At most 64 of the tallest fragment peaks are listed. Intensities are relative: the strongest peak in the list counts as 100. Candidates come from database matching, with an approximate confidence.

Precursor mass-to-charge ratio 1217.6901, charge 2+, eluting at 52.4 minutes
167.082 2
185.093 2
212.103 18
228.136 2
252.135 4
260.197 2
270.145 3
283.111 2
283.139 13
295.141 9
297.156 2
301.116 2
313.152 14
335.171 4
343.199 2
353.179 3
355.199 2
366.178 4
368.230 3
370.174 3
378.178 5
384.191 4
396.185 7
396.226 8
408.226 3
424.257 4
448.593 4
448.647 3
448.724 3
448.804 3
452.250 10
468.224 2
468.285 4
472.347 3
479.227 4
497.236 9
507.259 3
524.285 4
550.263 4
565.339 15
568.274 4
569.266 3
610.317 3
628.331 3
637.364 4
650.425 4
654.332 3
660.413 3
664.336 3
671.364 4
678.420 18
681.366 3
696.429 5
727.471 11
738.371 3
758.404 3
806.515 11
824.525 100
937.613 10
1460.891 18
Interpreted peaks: 260.197 [y2 +IK]; 472.347 [y4 +VL]; 727.471 [y7 +PGT]; 824.525 [y8 +P]; 937.613 [y9 +L]; 1460.891 [y14]; 283.139 [b3 +APN]; 384.191 [b4 +T]; 806.515 [y8-H2O]; 366.178 [b4-H2O]; 568.274 [b6-H2O]; 569.266 [b6-NH3]; 681.366 [b7-H2O]; 212.103 [internal PN]; 228.136 [internal NL]; 252.135 [internal PPG]; 295.141 [internal PNT-H2O]; 313.152 [internal PNT]; 343.199 [internal TIQ]; 355.199 [internal PGTV]; 396.226 [internal PANL]; 452.250 [internal PPGTV]; 468.285 [internal PGTVL]; 524.285 [internal PANLQ]; 565.339 [internal PPGTVL]; 628.331 [internal PNTTTI]; 637.364 [internal PANLQL]
Match: APNTTTIQFPANLQLPPGTVLIK
Reliability: fairly confident, 90%
Chemical formula: C112H184N28O32 | Matched intensity: 69% | Backbone bonds with an ion: 8 of 22 | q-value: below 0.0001 | Neutral mass: 2433.366 Da | Order taken from the database: A1-N3, T5-F9, P10-Q14, P17-T19, V20-L21, I22-K23

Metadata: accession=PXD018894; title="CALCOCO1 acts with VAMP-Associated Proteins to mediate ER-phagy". Biological source: Homo sapiens. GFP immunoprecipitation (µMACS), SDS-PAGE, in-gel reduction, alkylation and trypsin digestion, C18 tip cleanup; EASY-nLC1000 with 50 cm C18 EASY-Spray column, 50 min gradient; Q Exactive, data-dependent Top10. Protein digestion was performed with trypsin. Note that the data were acquired on Q Exactive with HCD fragmentation.